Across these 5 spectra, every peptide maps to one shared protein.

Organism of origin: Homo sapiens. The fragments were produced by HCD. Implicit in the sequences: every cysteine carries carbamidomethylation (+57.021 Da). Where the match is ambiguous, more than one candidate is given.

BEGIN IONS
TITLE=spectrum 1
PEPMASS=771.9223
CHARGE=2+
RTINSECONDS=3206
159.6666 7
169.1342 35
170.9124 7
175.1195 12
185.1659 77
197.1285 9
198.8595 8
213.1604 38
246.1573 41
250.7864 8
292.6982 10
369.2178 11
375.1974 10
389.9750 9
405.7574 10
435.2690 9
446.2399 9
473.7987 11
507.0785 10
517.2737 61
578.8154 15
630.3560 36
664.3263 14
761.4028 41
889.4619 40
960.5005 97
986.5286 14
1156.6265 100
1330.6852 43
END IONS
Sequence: VLSSPVAQMLAAEAR (confidence 0.99)
Ions assigned: 1156.63: y11, 960.50: y9, 185.17: a2, 517.27: y5, 1330.69: y13, 246.16: y2, 761.40: y7, 889.46: y8, 213.16: b2, 630.36: y6, 169.13: int. PV-CO, 578.82: y11(2+), 175.12: y1, 369.22: b4-H2O, 375.20: y3, 197.13: int. PV, 446.24: y4

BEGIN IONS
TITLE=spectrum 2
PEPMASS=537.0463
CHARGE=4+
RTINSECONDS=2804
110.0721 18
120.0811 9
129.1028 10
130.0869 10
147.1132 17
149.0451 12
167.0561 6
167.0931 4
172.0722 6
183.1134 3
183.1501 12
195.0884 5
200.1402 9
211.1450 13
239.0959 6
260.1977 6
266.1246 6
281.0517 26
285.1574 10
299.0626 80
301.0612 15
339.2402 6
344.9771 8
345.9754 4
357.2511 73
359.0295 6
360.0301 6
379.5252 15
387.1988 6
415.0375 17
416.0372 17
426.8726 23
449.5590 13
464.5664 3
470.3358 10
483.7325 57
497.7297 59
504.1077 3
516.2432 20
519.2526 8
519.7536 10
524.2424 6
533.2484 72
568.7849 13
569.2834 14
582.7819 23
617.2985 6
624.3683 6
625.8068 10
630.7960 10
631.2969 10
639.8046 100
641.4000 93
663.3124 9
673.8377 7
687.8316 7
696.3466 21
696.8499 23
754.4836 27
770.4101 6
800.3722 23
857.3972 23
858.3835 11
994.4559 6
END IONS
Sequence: RTEEFHGHAVNLLGNLPLK (confidence 0.99)
Ions assigned: 639.80: b11(2+), 641.40: y6, 357.25: y3, 533.25: b9(2+), 497.73: b8(2+), 754.48: y7, 857.40: b7, 582.78: b10(2+), 426.87: b11(3+), 800.37: b6, 696.85: b12(2+) isotope, 696.35: b12(2+), 516.24: b4, 110.07: immonium H, 147.11: y1, 211.15: int. LP, 183.15: int. LP-CO, 130.09: y1-NH3, 129.10: y1-H2O, 631.30: b11-NH3(2+), 630.80: b11-H2O(2+), 285.16: int. AVN, 470.34: y4, 663.31: b5, 120.08: immonium F, 687.83: b12-NH3(2+), 387.20: b3, 339.24: y3-H2O, 172.07: int. GN, 624.37: y6-NH3, 994.46: b8, 260.20: y2, 524.24: b9-H2O(2+), 266.12: int. GHA, 195.09: int. HG, 167.09: int. HG-CO, 464.57: b12(3+)

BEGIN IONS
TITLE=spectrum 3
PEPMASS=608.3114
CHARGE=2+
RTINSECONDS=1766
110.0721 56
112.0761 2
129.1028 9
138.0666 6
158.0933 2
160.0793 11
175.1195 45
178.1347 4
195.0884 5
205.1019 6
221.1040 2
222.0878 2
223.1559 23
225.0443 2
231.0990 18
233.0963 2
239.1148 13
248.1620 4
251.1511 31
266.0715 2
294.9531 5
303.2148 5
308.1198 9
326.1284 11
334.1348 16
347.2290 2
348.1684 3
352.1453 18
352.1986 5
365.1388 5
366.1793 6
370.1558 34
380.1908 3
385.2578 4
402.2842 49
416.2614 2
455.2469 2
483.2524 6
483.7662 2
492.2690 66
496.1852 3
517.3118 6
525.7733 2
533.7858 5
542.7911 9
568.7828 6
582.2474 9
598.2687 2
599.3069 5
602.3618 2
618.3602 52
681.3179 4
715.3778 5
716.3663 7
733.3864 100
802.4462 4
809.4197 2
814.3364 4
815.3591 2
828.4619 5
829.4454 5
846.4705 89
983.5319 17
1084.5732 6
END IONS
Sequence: MTHLDTDVKR (confidence 0.99)
Ions assigned: 733.39: y6, 846.47: y7, 492.27: y8(2+), 110.07: immonium H, 618.36: y5, 402.28: y3, 175.12: y1, 370.16: b3, 251.15: int. HL, 223.16: int. HL-CO, 352.15: b3-H2O, 983.53: y8, 239.11: int. TH, 542.79: y9(2+), 716.37: y6-NH3, 1084.57: y9, 205.10: a2, 366.18: int. HLD, 517.31: y4, 352.20: int. THL, 828.46: y7-H2O, 599.31: p-H2O(2+), 303.21: y2, 829.45: y7-NH3, 715.38: y6-H2O, 533.79: y9-H2O(2+), 385.26: y3-NH3, 814.34: b7, 598.27: b5, 233.10: b2, 158.09: y1-NH3, 221.10: int. TH-H2O

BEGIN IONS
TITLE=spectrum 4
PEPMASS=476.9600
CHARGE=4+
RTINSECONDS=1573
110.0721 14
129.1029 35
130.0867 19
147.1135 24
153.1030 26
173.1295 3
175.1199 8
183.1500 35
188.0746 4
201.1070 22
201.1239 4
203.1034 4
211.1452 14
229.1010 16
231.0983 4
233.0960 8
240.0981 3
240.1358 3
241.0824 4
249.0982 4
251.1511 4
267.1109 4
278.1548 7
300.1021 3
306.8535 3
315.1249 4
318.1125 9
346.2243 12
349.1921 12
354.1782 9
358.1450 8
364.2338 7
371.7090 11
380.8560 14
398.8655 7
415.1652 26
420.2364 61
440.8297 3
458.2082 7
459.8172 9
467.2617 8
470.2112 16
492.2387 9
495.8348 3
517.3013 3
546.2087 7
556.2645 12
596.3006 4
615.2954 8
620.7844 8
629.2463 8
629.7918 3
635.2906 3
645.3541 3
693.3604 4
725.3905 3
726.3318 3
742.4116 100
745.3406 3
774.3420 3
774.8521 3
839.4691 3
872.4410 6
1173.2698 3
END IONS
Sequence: PMEGMTEEQKEHEAMK (confidence 0.99)
Ions assigned: 129.10: y1-H2O, 415.17: b4, 147.11: y1, 201.11: a2, 130.09: y1-NH3, 229.10: b2, 110.07: immonium H, 556.26: y9-H2O(2+), 349.19: y3, 318.11: int. MEG, 492.24: y8-NH3(2+), 358.15: b3, 615.30: y5, 620.78: y10-H2O(2+), 629.25: b6-H2O, 278.15: y2, 546.21: b5, 872.44: y7, 300.10: int. MEG-H2O, 726.33: y6-H2O, 629.79: y10(2+), 774.34: y13(2+)

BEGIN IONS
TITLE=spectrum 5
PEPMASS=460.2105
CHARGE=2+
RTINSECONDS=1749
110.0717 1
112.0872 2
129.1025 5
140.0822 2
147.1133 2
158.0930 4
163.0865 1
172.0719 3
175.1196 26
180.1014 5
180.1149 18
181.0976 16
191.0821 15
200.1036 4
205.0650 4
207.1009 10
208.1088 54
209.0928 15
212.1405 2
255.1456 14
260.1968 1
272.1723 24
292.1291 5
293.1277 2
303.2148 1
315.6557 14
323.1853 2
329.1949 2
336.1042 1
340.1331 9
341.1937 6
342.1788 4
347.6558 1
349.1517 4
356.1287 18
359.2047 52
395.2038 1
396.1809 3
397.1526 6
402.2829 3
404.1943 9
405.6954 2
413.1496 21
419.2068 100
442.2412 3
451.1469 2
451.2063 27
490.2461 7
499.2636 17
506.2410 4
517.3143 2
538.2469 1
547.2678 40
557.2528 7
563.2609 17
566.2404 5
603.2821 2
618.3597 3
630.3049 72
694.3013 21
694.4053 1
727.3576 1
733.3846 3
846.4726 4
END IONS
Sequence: QPM[Oxidation]GMSPR (confidence 0.95) or QPMGM[Oxidation]SPR (confidence 0.05)
Localization is not certain.
Ions assigned for the leading candidate: 630.30: y6-CH4SO, 208.11: b2-H2O, 359.20: y3, 547.27: y5, 451.21: p-H2O(2+), 175.12: y1, 272.17: y2, 413.15: b4-NH3, 694.30: y6, 356.13: b3-NH3, 209.09: b2-NH3, 255.15: y2-NH3, 315.66: y6-CH4SO(2+), 490.25: y4, 341.19: y3-H2O, 205.07: int. M[Oxidation]G, 158.09: y1-NH3, 342.18: y3-NH3, 396.18: y7(2+), 112.09: immonium R-NH3, 347.66: y6(2+), 727.36: y7-CH4SO, 336.10: int. M[Oxidation]GM

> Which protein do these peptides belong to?
Chaperone Ric-8A (RIC8A, Q9NPQ8).

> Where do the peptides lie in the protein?
VLSSPVAQMLAAEAR (125-139), RTEEFHGHAVNLLGNLPLK (267-285), MTHLDTDVKR (381-390), PMEGMTEEQKEHEAMK (467-482), QPMGMSPR (497-504).

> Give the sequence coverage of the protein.
They cover 68 of 531 residues (13%).